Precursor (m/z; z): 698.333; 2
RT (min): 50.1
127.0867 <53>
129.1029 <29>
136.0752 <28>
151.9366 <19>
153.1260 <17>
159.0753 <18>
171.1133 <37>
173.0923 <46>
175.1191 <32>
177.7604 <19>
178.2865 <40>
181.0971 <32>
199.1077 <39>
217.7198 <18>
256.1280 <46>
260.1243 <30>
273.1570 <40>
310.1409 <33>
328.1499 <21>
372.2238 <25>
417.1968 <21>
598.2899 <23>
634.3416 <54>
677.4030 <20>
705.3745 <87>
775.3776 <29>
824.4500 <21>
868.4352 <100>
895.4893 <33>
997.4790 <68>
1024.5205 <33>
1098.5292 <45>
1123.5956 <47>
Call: EAPTEYASIC(+57.02)VR, probability 99%
Molecular formula: C59H94N16O21S | Calculated monoisotopic mass: 1394.6500 Da | Matched intensity: 57% | Observed mass: 1394.651 Da | Order not shown by the fragments: E1-A2, S8-V11
Interpreted peaks: y(1) (175.12) | y(5) (634.34) | y(6) (705.37) | y(7) (868.44) | y(8) (997.48) | y(9) (1098.53) | y(10)(2+) (598.29) | y(3)-NH3 (417.20) | a(2) (173.09) | internal AS (159.08) | internal PT-CO (171.11) | internal PT-H2O (181.10) | internal PT (199.11) | internal PTE-H2O (310.14) | internal PTE (328.15) | Imm-Y (136.08)

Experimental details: This sample is of Homo sapiens origin. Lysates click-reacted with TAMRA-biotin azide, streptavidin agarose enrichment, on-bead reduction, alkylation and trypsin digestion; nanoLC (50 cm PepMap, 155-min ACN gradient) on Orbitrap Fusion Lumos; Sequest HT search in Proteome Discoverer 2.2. Sample conditions: strain: OSU-CLL; material: cells; treatment: alkyne-tagged analog 19; time: 2 h; extract: click-chemistry biotin azide streptavidin pull-down, tryptic digest. Digestion was done with trypsin. Fragmentation by HCD; spectra measured on Orbitrap Fusion Lumos.